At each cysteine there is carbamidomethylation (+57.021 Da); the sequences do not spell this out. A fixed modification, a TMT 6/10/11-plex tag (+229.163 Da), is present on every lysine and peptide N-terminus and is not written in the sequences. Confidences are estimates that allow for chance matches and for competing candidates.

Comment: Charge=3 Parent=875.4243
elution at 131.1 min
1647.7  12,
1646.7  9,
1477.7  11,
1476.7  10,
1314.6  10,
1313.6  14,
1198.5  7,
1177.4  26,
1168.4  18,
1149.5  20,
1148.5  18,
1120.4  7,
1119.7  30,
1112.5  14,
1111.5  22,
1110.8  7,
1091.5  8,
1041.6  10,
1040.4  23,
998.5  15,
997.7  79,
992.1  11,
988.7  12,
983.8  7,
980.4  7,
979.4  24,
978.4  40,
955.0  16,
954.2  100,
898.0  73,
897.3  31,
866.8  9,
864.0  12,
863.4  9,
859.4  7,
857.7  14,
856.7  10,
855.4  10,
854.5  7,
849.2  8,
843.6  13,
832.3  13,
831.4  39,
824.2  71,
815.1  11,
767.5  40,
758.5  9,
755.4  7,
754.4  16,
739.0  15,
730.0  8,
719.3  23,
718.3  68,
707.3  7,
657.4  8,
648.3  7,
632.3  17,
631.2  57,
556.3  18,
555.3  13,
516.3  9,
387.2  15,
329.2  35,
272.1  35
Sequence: VPEAQTGQASDYGLFLSDEDPR (99%)
PTMs: only the fixed ones
Formula: C111[13C]4H175N28[15N]O41
Calculated mass: 2623.2605 Da
Error: -3.6 ppm
Backbone bonds with an ion: 17 of 21
Protein match: Talin-2 (TLN2, Q9Y4G6)
Precursor neutral mass: 2623.251 Da
Residues whose order the peaks leave open: P2-E3, A4-Q5, G7-Q8, P21-R22
Peaks accounted for:
m/z 272.1: y2
m/z 387.2: y3
m/z 516.3: y4
m/z 631.2: y5
m/z 718.3: y6
m/z 831.4: y7
m/z 978.4: y8
m/z 1091.5: y9
m/z 1148.5: y10
m/z 329.2: b1
m/z 555.3: b3
m/z 754.4: b5
m/z 855.4: b6
m/z 1040.4: b8
m/z 1111.5: b9
m/z 556.3: b9++
m/z 1198.5: b10
m/z 1313.6: b11
m/z 657.4: b11++
m/z 1476.7: b12
m/z 739.0: b12++
m/z 767.5: b13++
m/z 1646.7: b14
m/z 824.2: b14++
m/z 897.3: b15++
m/z 954.2: b16++
m/z 997.7: b17++
m/z 1119.7: b19++
m/z 1177.4: b20++
m/z 648.3: b11-H2O++
m/z 730.0: b12-H2O++
m/z 758.5: b13-H2O++
m/z 815.1: b14-H2O++
m/z 988.7: b17-H2O++
m/z 632.3: y5 isotope
m/z 719.3: y6 isotope
m/z 755.4: b5 isotope
m/z 832.3: y7 isotope
m/z 979.4: y8 isotope
m/z 1041.6: b8 isotope
m/z 1112.5: b9 isotope
m/z 1314.6: b11 isotope
m/z 1477.7: b12 isotope

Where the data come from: The sample was sourced from Homo sapiens. Digestion of the proteins employed trypsin. Spectra were acquired by CID fragmentation; the instrument was Orbitrap Fusion. Fragments were measured at unit resolution, so match them within 0.5 m/z.